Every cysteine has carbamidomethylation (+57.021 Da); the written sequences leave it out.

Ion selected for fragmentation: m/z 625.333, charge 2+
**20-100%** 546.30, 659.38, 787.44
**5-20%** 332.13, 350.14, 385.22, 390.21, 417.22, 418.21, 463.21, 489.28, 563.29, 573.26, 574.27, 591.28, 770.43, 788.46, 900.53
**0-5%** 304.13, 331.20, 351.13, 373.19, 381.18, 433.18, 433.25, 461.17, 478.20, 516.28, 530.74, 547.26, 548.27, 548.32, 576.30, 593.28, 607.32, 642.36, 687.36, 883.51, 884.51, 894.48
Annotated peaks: y(3) +NTR = 390.21, y(4) +V = 489.28, y(5) +G = 546.30, y(6) +I = 659.38, y(7) +Q = 787.44, y(8) +L = 900.53, b(3) +EGY = 350.14, b(4) +L = 463.21, b(5) +Q = 591.28, y(6)-17 = 642.36, y(7)-18^2 = 385.22, y(8)-17 = 883.51, b(3)-18 = 332.13, b(5)-18 = 573.26
Sequences that fit: {"EGYLQIGVNTR": "moderate, 70%", "EGYIQIGVNTR": "very weak, 25%"}
Mass alone cannot separate the I and L versions.

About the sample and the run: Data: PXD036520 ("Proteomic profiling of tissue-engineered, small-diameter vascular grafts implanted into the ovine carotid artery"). organism=Ovis aries. Proteomic profiling of biodegradable small-diameter tissue-engineered vascular grafts explanted from the sheep carotid artery after long-term implantation, to find molecular signatures of graft remodelling or failure. Grafts are compared with intact contralateral carotid arteries from the same animals. Proteins were proteolysed with trypsin. These spectra were measured on timsTOF Pro.